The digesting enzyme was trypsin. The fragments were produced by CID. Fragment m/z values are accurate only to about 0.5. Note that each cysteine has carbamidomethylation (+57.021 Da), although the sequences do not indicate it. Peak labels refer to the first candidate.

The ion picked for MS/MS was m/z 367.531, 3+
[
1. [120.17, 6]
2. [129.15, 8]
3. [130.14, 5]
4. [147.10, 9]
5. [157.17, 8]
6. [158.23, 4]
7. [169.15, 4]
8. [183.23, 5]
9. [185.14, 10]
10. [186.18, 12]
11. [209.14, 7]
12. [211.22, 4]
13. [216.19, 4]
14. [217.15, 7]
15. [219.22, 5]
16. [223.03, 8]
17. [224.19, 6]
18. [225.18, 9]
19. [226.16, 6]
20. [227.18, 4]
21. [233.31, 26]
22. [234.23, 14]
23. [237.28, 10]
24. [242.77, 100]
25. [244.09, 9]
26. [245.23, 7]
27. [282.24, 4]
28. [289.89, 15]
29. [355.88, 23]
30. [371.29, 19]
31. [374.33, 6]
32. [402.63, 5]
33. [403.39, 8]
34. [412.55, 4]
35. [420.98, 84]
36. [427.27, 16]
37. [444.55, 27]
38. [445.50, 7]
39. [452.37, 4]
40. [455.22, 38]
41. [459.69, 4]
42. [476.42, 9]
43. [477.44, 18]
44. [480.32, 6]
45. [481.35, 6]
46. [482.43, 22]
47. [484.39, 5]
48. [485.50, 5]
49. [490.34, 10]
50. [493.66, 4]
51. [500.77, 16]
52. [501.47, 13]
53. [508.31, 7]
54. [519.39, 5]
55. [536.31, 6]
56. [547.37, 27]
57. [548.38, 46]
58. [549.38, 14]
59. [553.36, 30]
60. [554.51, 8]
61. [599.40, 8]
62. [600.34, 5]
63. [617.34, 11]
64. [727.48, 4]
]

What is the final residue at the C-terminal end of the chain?
Lysine, K.

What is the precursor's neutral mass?
It comes to 1099.571 Da, via (m/z − 1.00728) × 3.

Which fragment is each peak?
147.10 (y1 +K), 371.29 (y3 +HS), 186.18 (y3++), 242.77 (y4++ +I), 727.48 (y6 +QD), 420.98 (y7++ +I), 477.44 (y8++ +L), 374.33 (b3 +M(+15.99)LI), 617.34 (b5 +QD), 129.15 (y1-H2O), 216.19 (y2-H2O), 120.17 (a1), 233.31 (a2)

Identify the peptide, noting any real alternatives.
M(+15.99)LIQDIHSK (high, 99%)

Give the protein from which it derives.
LPS biosynthesis protein WbpG (wbpG, Q6MME4, Bdellovibrio bacteriovorus), residues 214 to 222.

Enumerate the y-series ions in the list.
y1, y3, y4, y6, y7 and y8.

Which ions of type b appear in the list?
b3 and b5.